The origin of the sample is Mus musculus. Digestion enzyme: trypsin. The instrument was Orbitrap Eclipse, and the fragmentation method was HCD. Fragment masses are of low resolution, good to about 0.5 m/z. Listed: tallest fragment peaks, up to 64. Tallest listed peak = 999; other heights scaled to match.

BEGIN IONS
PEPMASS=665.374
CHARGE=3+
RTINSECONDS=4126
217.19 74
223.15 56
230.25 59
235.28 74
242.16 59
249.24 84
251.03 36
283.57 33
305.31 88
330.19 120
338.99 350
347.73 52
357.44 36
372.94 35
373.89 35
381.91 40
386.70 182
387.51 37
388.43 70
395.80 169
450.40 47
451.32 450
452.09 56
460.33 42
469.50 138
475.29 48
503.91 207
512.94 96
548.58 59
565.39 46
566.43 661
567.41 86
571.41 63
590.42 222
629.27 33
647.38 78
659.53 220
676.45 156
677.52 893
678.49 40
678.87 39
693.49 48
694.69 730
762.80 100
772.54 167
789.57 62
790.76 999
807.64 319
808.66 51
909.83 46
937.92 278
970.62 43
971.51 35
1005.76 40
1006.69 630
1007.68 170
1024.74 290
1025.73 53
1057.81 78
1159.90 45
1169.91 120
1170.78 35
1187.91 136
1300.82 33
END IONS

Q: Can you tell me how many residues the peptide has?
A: 12 residues in total.

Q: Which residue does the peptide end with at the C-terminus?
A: Lysine, written K.

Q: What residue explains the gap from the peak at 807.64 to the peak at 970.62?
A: The separation is 162.98, consistent with tyrosine (Y) at residue mass 163.06.

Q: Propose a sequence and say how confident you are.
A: [TMTpro]-GLDSLFSYLQDK[TMTpro]
P(correct): 0.99
Alternatives: none in contention

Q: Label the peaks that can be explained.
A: {"451.32": "y1", "469.50": "b6 2+", "475.29": "b2", "503.91": "b7-H2O 2+", "512.94": "b7 2+", "548.58": "y2-H2O", "566.43": "y2", "567.41": "y2 M+1", "590.42": "b3", "676.45": "y3-H2O", "677.52": "b4", "678.49": "b4 M+1", "694.69": "y3", "772.54": "b11 2+ or b5-H2O", "789.57": "y4-H2O", "790.76": "b5", "807.64": "y4", "808.66": "y4 M+1", "937.92": "b6", "970.62": "y5", "1006.69": "b7-H2O", "1007.68": "b7-H2O M+1", "1024.74": "b7", "1025.73": "b7 M+1", "1057.81": "y6", "1187.91": "b8", "1300.82": "b9"}

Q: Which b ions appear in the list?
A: b2, b3, b4, b5, b6, b7, b8 and b9.